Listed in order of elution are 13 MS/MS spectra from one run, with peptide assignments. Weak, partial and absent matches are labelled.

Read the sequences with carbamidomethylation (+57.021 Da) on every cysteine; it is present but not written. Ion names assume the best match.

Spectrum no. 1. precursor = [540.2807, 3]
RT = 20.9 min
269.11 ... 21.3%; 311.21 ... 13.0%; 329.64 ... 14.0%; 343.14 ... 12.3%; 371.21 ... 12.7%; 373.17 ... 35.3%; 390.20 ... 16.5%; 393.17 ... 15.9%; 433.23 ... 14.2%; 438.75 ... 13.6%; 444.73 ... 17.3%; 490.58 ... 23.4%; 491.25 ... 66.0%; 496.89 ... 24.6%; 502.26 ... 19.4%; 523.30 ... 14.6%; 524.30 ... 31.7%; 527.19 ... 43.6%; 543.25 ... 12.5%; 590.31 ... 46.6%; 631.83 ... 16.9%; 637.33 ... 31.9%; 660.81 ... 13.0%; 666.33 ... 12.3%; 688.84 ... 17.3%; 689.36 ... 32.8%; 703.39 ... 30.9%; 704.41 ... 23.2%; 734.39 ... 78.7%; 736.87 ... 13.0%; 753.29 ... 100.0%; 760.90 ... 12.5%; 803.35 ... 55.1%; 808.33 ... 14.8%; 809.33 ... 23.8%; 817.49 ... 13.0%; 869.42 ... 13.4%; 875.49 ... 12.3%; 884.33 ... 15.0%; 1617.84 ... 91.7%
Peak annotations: 390.20 y3, 491.25 y4, 590.31 y5, 703.39 y6, 803.35 b7, 736.87 b13^2, 373.17 y3-NH3, 543.25 b5-NH3, 393.17 b7-H2O^2
Hits:
- TTDNKNEILVTQDK (confidence 90%)
Explained intensity: 27% | Neutral mass: 1617.820 Da
Likely also present: MHEEPEMPNYGKR, charge 3, m/z 539.91; its peaks: 269.11 b2, 523.30 y4, 527.19 b4, 734.39 y6, 884.33 b7

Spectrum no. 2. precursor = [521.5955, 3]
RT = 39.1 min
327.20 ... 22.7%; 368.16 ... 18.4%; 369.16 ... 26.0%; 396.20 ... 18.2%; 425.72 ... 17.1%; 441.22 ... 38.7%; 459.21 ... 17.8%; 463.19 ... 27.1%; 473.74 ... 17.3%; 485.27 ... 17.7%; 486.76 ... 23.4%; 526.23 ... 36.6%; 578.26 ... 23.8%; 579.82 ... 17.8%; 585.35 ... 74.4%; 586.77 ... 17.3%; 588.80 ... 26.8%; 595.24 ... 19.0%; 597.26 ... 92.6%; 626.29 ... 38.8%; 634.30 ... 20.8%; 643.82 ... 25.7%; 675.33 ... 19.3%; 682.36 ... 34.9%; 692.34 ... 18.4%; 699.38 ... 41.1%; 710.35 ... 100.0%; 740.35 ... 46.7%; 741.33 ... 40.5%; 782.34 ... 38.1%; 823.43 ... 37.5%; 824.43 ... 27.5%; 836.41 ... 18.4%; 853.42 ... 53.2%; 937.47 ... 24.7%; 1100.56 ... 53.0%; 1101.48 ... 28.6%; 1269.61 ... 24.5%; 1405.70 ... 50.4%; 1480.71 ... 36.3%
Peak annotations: 441.22 y3, 626.29 y5, 740.35 y6, 853.42 y7, 526.23 b5, 597.26 b6, 710.35 b7, 823.43 b8, 937.47 b9, 836.41 y7-NH3, 643.82 y11-NH3^2, 692.34 b7-H2O, 634.30 b12-H2O^2, 368.16 internal TEH, 463.19 internal NANY, 824.43 b8+i
Hits:
- SATEHAILNANYMK (confidence 90%)
Explained intensity: 47% | Neutral mass: 1561.765 Da

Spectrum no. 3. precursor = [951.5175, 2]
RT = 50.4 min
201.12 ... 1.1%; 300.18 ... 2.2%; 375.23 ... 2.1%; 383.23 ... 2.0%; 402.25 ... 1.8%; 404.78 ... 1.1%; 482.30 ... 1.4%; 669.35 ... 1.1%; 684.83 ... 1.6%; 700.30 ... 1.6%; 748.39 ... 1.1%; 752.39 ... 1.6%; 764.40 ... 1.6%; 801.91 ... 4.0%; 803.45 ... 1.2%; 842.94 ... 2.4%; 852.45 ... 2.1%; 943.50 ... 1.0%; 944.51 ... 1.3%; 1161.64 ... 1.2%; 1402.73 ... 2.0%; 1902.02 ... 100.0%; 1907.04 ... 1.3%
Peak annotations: 375.23 y3, 1402.73 y12, 801.91 y14^2, 201.12 b2, 764.40 b14^2, 842.94 y15-NH3^2, 383.23 b4-H2O, 482.30 b5-H2O, 1902.02 precursor
Hits:
- TVVTVNQNDDLTKVVEK (confidence 90%)
Explained intensity: 85% | Neutral mass: 1901.020 Da

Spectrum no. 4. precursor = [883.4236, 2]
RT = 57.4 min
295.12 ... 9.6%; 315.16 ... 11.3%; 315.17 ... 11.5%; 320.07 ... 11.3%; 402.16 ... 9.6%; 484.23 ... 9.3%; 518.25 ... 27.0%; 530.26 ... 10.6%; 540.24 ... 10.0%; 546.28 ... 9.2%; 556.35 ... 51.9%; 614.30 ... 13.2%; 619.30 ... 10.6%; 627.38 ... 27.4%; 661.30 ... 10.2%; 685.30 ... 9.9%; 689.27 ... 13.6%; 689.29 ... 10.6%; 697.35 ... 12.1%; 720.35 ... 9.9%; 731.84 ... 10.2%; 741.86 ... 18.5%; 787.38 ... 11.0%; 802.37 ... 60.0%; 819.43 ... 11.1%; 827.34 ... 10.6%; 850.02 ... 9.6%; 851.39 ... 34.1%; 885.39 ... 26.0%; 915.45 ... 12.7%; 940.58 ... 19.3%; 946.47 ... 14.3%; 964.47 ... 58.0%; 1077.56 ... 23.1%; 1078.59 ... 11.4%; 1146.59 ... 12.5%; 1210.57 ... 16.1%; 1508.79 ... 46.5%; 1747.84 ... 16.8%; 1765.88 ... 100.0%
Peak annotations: 518.25 y5, 619.30 y6, 720.35 y7, 851.39 y8, 964.47 y9, 1077.56 y10, 697.35 y13^2, 689.29 b7, 802.37 b8, 915.45 b9, 315.17 y3-H2O, 946.47 y9-H2O, 731.84 y14-H2O^2, 540.24 b6-H2O, 661.30 a7, 402.16 internal ESQG
Hits:
- GVESQGMILMTTNAEGK (confidence 90%)
Explained intensity: 40% | Neutral mass: 1764.833 Da
Likely also present: AGEPVEDELAQAPALQK, charge 2, m/z 883.45; its peaks: 556.35 y5, 627.38 y6, 827.34 b8, 1508.79 y14

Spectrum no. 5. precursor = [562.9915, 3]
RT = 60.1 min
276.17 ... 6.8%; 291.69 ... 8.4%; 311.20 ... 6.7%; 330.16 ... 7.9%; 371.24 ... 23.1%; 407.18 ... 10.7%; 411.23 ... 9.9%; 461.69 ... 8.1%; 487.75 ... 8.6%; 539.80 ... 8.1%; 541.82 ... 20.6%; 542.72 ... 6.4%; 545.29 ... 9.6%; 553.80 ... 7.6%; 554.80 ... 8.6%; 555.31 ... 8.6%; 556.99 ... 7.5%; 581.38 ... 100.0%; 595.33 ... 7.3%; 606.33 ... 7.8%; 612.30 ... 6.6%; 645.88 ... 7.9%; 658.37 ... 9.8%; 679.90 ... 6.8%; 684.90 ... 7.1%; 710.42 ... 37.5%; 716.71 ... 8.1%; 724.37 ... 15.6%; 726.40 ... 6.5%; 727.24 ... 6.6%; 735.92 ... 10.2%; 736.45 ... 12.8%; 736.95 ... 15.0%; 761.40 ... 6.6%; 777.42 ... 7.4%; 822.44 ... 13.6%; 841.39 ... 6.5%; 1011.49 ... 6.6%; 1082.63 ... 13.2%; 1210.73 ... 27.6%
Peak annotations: 371.24 y3, 581.38 y5, 710.42 y6, 1082.63 y9, 541.82 y9^2, 1210.73 y10, 330.16 b3, 553.80 b9^2, 545.29 b9-NH3^2, 556.99 precursor-H2O^3, 276.17 internal FK
Hits:
- SELFKPFKEPIPVR (confidence 90%)
Explained intensity: 51% | Neutral mass: 1685.953 Da

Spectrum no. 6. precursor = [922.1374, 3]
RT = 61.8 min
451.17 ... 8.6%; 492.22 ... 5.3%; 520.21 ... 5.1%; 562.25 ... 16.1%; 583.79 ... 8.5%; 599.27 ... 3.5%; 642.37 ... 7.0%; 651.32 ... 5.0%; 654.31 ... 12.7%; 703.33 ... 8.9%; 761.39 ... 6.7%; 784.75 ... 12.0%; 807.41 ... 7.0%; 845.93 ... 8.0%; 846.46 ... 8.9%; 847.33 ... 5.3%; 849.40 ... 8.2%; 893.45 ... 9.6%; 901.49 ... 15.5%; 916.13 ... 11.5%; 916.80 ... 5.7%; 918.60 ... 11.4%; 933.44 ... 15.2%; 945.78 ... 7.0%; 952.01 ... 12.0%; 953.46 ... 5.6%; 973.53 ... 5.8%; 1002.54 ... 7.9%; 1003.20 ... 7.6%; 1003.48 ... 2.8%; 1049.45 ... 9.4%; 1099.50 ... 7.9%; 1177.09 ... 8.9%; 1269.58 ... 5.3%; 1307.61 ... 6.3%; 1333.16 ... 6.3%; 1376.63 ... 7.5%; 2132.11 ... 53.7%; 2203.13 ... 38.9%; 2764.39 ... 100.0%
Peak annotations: 901.49 y16^2, 952.01 y17^2, 1002.54 y18^2, 2132.11 y19, 2203.13 y20, 562.25 b5, 1376.63 b13, 642.37 y6-H2O, 916.13 precursor-H2O^3, 2764.39 precursor, 492.22 internal GDRY
Hits:
- IDDAFAQTTIQGDRYPAQIQQTVGK (confidence 60%)
- IDDAFAQTTIQGDRYPAQLQQTVGK (confidence 30%)
Neutral mass: 2763.390 Da

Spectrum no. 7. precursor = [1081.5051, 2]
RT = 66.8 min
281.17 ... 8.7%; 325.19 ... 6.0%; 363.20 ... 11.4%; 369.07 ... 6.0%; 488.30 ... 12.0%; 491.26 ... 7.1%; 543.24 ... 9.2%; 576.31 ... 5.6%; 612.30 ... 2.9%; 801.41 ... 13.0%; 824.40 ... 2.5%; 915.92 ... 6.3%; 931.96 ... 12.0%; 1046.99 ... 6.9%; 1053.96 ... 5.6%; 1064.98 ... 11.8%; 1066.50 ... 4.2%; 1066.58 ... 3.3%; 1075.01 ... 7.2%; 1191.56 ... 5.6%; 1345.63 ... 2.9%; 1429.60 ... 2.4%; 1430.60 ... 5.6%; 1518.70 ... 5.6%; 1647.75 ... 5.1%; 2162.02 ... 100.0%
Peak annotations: 363.20 y3, 491.26 y4, 1647.75 y13, 612.30 b6-H2O, 2162.02 precursor
Hits:
- ITTAQDIDNPEYYFQTSR (confidence 60%)
Neutral mass: 2160.996 Da

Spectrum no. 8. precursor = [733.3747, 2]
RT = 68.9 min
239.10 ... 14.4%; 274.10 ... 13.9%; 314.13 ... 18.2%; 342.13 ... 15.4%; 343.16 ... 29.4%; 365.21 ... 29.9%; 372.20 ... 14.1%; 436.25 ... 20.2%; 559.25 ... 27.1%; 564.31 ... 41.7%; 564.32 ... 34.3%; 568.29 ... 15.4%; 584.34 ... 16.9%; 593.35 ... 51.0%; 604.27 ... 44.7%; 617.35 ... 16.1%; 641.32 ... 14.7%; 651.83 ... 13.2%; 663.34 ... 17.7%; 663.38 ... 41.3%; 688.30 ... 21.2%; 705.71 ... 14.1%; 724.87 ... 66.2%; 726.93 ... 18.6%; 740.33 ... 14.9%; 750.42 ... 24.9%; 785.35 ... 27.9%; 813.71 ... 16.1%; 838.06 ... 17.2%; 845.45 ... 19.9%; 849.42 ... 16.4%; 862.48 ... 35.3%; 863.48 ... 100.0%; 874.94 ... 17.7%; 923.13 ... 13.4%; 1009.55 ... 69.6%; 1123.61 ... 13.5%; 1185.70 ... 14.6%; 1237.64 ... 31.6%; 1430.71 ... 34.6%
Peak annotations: 365.21 y3, 436.25 y4, 564.32 y5, 663.38 y6, 862.48 y8, 1009.55 y9, 1123.61 y10, 1237.64 y11, 343.16 b3, 604.27 b5, 845.45 y8-NH3, 785.35 b7-H2O, 724.87 precursor-NH3^2
Hits:
- DINNFQAVQAAFK (confidence 99%)
Explained intensity: 43% | Neutral mass: 1464.735 Da

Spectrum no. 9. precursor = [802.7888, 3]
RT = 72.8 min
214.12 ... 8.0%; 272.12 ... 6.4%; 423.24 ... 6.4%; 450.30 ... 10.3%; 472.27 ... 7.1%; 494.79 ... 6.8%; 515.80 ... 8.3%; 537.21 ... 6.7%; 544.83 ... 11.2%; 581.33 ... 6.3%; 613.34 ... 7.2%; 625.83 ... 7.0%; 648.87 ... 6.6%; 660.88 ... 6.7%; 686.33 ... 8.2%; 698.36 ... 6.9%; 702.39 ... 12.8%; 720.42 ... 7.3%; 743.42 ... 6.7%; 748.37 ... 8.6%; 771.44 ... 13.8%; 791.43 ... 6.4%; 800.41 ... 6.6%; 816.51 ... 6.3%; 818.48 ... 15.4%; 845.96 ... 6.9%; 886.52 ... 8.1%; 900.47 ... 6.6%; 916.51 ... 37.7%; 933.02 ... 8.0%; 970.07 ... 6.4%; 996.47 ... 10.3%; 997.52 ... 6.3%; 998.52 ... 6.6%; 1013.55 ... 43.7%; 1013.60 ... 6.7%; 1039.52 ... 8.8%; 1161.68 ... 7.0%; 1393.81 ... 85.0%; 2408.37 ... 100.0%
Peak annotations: 702.39 y6, 916.51 y8, 648.87 y12^2, 1393.81 y13, 818.48 y15^2, 472.27 b4, 771.44 b7, 1013.55 b9, 660.88 b12^2
Hits:
- KITEADLIEPPIGIITENGVRK (confidence 45%)
- KITEADLIEPPIGLITENGVRK (confidence 45%)
Neutral mass: 2405.345 Da

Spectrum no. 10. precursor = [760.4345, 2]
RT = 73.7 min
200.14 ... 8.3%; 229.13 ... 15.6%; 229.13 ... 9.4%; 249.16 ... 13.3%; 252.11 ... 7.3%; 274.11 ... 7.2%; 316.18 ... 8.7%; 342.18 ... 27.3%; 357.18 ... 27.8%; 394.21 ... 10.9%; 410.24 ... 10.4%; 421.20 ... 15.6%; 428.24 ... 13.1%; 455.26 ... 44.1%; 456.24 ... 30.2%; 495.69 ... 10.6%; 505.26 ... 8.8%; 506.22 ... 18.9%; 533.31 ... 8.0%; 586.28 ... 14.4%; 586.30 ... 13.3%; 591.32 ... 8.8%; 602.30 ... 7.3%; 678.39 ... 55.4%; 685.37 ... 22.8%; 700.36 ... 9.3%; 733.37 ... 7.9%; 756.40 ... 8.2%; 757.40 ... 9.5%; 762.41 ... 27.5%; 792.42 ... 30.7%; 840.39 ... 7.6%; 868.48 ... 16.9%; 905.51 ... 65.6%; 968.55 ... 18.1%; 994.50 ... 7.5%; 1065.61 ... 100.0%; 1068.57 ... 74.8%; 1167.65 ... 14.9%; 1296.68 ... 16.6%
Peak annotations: 586.30 y5, 685.37 y6, 756.40 y7, 968.55 y9, 1065.61 y10, 533.31 y10^2, 342.18 b3, 455.26 b4, 229.13 y2-NH3, 200.14 a2
Hits:
- NLNIPVLAVPENAR (confidence 90%)
Explained intensity: 32% | Neutral mass: 1518.854 Da

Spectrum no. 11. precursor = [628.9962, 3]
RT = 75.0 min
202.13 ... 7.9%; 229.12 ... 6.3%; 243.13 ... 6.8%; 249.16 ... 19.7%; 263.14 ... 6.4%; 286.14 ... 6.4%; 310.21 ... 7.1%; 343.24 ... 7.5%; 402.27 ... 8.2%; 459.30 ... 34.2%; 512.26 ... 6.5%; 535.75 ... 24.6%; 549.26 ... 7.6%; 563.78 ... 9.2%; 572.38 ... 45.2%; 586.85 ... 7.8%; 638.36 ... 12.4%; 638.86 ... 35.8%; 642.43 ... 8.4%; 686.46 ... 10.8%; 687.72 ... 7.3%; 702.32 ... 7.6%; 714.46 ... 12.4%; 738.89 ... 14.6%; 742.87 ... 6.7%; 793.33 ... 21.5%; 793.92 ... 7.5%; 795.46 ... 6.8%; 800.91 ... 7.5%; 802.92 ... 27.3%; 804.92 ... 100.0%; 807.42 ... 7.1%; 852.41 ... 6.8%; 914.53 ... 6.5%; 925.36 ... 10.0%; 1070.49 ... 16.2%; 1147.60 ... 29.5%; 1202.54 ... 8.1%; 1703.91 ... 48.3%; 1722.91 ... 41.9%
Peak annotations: 402.27 y4, 459.30 y5, 572.38 y6, 343.24 y7^2, 1147.60 y11, 638.36 y12^2, 804.92 y15^2, 1703.91 y16-H2O, 807.42 b7-H2O, 249.16 a2
Hits:
- YLGEFKSEDMILGALAK (confidence 90%)
Explained intensity: 46% | Neutral mass: 1883.967 Da

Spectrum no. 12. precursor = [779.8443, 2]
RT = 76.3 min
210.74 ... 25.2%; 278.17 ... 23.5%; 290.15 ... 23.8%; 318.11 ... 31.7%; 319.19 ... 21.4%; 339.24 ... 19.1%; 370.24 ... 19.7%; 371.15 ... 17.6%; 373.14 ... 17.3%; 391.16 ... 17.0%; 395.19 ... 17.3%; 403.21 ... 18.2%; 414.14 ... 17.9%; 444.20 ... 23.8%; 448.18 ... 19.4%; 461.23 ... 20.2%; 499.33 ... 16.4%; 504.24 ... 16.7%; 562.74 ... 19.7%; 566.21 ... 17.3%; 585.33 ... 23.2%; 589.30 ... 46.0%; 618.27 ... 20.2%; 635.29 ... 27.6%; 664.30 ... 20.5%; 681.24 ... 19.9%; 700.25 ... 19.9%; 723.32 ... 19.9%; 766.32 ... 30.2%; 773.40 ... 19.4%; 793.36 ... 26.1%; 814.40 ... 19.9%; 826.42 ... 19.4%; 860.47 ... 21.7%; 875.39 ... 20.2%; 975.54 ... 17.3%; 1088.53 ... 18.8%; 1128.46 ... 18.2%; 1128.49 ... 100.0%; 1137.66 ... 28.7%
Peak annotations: 589.30 y5, 793.36 y7, 1128.49 y10, 318.11 b3, 635.29 b6, 766.32 b7
Hits:
- MGELGFMGM[Oxidation]MVDPK (confidence 70%)
- MGELGFMGMM[Oxidation]VDPK (confidence 20%)
Neutral mass: 1557.674 Da

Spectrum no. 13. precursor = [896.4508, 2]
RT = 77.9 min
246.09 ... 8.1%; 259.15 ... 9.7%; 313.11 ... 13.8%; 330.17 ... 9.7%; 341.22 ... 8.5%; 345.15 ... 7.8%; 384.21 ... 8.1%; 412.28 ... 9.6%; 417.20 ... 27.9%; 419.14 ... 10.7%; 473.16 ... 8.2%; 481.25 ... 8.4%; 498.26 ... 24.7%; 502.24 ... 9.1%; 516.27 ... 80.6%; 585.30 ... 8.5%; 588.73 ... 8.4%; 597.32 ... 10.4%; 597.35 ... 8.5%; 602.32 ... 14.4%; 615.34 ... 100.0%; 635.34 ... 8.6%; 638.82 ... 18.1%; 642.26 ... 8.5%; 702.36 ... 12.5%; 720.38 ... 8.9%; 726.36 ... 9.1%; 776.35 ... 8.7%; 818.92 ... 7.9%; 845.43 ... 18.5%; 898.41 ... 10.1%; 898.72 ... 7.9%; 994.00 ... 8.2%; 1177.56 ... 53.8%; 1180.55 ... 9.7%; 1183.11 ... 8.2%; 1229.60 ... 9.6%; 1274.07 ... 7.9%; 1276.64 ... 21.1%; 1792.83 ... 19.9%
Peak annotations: 1177.56 y11, 1276.64 y12, 638.82 y12^2, 417.20 b4, 516.27 b5, 615.34 b6, 498.26 b5-H2O, 597.32 b6-H2O
Hits:
- SESLVVPTMAEMLAEGK (confidence 60%)
Neutral mass: 1790.887 Da

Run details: The sample is from Flavobacterium johnsoniae. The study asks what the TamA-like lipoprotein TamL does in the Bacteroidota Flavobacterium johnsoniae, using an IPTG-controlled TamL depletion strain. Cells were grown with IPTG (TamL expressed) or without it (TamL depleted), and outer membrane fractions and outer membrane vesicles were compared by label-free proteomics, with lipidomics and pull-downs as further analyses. The sample: medium: CYE medium. Protease used: trypsin. Instrument used: timsTOF Pro.